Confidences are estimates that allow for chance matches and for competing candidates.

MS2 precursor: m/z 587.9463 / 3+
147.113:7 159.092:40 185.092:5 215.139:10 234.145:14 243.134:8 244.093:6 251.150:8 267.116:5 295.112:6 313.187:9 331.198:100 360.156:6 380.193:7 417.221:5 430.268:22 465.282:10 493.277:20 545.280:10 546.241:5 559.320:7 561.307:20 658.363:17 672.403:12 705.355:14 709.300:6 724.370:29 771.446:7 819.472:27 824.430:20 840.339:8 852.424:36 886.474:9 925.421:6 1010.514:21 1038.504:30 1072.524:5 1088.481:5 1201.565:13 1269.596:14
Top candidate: MDGTVDAWDILQNQR - 0.90
Mods: none
Molecular formula: C74H116N22O26S
Calculated mass: 1760.8152 Da
Error: +1.1 ppm
Matched intensity: 14%
Residues whose order the peaks leave open: M1-W8, N13-R15
Marked peaks: 159.092 -> imm W, 417.221 -> y3, 545.280 -> y4, 658.363 -> y5, 771.446 -> y6, 886.474 -> y7
Likely interfering peptide: LEIHPDFWYMVPSK [z=3] - 147.113 -> y1, 234.145 -> y2, 243.134 -> b2, 331.198 -> y3, 430.268 -> y4, 493.277 -> b4, 561.307 -> y5, 705.355 -> b6, 724.370 -> y6, 852.424 -> b7, 1038.504 -> b8, 1201.565 -> b9, 1269.596 -> y10

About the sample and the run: Sample conditions: organism: Cuerna striata; material: spermatostyles (pooled from several males); extract: SDS-PAGE gel slice, in-gel tryptic digest; fraction: gel slice 3. Digestion was done with trypsin. The peptides were measured on Orbitrap Fusion Lumos.